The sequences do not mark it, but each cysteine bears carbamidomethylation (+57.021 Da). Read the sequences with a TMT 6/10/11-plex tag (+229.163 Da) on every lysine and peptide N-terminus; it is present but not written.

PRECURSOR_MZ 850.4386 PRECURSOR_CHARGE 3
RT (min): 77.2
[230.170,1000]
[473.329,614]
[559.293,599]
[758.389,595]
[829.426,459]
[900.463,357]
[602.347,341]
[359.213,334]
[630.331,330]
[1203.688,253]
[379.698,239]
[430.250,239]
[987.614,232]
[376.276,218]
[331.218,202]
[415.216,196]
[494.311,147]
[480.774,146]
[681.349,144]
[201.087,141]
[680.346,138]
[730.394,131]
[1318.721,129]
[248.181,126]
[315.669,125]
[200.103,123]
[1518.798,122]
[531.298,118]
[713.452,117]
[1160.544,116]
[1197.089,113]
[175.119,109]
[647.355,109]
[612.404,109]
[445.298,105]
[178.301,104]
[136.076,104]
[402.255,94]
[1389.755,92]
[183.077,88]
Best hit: EAEAQAAMEAN[Deamidated]SEGSLTRPK
ID confidence: confident, 99%
Mods: deamidation on N11; Elemental formula: C100[13C]8H179N27[15N]2O39S; Calculated monoisotopic mass: 2548.2845 Da; Error: +3.7 ppm; Matched intensity: 81%; Protein's organism: Mus musculus
Annotation: 376.28 -> y1 +K; 473.33 -> y2 +P; 987.61 -> y7; 494.31 -> y7^2+; 1203.69 -> y9 +SE; 602.35 -> y9^2+; 1318.72 -> y10 +N[Deamidated]; 1389.76 -> y11 +A; 1518.80 -> y12 +E; 359.21 -> b1 +E; 430.25 -> b2 +A; 559.29 -> b3 +E; 630.33 -> b4 +A; 758.39 -> b5 +Q; 829.43 -> b6 +A; 900.46 -> b7 +A; 1160.54 -> b9 +ME; 612.40 -> y3-NH3; 713.45 -> y4-NH3; 331.22 -> a1; 402.26 -> a2; 531.30 -> a3; 730.39 -> a5; 183.08 -> AE-H2O internal; 200.10 -> AQ internal; 201.09 -> AE internal; 230.17 -> cleaved tag

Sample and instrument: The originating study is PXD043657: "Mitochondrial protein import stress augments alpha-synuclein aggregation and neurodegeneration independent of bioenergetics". The sample is from Mus musculus. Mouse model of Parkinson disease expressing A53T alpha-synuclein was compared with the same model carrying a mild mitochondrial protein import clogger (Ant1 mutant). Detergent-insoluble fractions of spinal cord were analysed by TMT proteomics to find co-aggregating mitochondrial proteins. Sample conditions: material: spinal cord, Triton X-100 insoluble fraction; extract: 0.5% Triton X-100 insoluble fraction. Proteolytic enzyme: trypsin. Spectra from Orbitrap Fusion Lumos.